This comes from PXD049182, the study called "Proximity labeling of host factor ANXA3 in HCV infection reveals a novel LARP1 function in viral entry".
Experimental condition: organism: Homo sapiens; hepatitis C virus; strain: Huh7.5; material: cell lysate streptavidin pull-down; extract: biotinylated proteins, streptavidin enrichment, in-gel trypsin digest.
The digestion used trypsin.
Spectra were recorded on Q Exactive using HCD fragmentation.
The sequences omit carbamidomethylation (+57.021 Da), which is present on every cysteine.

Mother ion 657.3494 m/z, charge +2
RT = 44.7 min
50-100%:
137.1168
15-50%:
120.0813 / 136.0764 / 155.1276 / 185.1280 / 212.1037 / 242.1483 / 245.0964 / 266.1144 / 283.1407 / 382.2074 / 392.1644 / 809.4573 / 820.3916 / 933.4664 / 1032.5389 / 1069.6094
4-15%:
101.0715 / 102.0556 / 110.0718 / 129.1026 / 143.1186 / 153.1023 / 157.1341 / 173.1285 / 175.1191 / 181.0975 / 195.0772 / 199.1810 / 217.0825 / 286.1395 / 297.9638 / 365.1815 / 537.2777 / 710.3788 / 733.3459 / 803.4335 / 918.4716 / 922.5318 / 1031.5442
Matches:
  PM[Oxidation]FIVNTNVPR[Label:13C(6)15N(4)] | confident, 98%
Modified residues: oxidation on M2 and a heavy SILAC label on R11
Formula: C52[13C]6H94N12[15N]4O16S
Matched intensity: 32%
Bonds covered: 6 of 10
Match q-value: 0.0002
Protein: Macrophage migration inhibitory factor (MIF, P14174)
Residues: 2-12
Residues the ladder does not order: P1-M2, N6-N8, V9-P10
Ions assigned: Imm-F (120.08), y(1) (185.13), b(2) (245.10), b(8) (933.47), y(9) (1069.61), y(7) (809.46), b(3) (392.16), y(6) (710.38), b(2)-CH4SO (181.10), y(8) (922.53)